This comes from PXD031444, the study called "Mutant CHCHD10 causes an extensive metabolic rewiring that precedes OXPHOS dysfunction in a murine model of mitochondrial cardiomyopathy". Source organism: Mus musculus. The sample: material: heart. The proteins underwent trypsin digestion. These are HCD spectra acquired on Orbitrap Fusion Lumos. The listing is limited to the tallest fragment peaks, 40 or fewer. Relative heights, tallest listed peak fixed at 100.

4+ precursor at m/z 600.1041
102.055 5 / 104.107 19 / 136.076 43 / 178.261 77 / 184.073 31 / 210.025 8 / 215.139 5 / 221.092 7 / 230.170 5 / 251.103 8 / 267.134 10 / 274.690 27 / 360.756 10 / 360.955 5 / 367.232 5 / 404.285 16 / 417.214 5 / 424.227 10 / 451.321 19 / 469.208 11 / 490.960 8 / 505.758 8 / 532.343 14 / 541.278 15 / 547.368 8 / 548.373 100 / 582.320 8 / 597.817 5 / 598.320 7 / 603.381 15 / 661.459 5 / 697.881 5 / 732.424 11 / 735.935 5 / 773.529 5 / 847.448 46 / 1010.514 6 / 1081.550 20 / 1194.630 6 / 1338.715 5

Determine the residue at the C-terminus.
Lysine, i.e. K.

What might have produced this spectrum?
[+304.2071]-VQAEDYALVTAVATLPK[+304.2071] (99%)

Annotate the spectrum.
| m/z | ion |
|---|---|
| 451.321 | y(1) +K[+304.2071] |
| 548.373 | y(2) +P |
| 274.690 | y(2)^2+ |
| 661.459 | y(3) +L |
| 404.285 | b(1) +[+304.2071]-V |
| 532.343 | b(2) +Q |
| 603.381 | b(3) +A |
| 732.424 | b(4) +E |
| 847.448 | b(5) +D |
| 1010.514 | b(6) +Y |
| 1081.550 | b(7) +A |
| 1194.630 | b(8) +L |
| 215.139 | int(TL) |
| 102.055 | immonium E |
| 136.076 | immonium Y |

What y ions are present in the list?
y1, y2 and y3.

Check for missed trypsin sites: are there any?
Zero missed sites.

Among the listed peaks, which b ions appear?
b1, b2, b3, b4, b5, b6, b7 and b8.

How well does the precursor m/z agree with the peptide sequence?
The m/z should be 600.1026 in theory, so the error is +2.5 ppm.